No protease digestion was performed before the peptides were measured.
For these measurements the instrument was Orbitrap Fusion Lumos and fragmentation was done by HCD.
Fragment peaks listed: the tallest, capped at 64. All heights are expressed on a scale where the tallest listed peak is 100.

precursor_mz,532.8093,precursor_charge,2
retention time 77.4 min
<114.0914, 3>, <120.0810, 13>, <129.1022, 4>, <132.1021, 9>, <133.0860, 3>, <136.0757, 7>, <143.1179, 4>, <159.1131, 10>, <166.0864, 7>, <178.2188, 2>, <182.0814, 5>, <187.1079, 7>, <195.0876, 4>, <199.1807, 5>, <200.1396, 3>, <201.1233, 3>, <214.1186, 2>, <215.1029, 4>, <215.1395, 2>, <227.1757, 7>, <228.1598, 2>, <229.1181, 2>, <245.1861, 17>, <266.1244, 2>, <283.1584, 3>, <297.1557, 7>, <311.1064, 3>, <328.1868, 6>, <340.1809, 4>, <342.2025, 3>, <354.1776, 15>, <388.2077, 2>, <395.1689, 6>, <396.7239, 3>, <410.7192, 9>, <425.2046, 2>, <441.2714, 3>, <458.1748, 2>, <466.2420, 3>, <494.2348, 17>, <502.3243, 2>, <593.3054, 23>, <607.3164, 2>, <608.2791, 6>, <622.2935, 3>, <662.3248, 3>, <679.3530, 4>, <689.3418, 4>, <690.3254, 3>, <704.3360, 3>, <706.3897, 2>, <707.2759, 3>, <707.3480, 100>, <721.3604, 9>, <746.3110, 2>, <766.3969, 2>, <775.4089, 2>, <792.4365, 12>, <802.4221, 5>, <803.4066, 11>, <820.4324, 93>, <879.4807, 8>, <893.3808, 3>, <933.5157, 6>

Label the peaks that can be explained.
- b7, 707.3480
- b8, 820.4324
- b6, 593.3054
- b5, 494.2348
- y2, 245.1861
- b7++, 354.1776
- a8, 792.4365
- b8-NH3, 803.4066
- y1, 132.1021
- b8++, 410.7192
- b6++, 297.1557
- y2-H2O, 227.1757
- EVV internal, 328.1868
- b4, 395.1689
- b9, 933.5157
- b8-H2O, 802.4221
- a7, 679.3530
- b2, 195.0876
- b7-H2O, 689.3418
- EV-CO internal, 201.1233
- y1-H2O, 114.0914
- b7-NH3, 690.3254
- a5, 466.2420
- VN internal, 214.1186
- b3, 266.1244
- EV internal, 229.1181

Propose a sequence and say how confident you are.
GHAEVVNLLL
How sure: 99%
Competing matches: none found

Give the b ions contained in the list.
b2, b3, b4, b5, b6, b7, b8 and b9.

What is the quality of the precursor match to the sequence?
Calculated m/z: 532.8086; error: +1.4 ppm.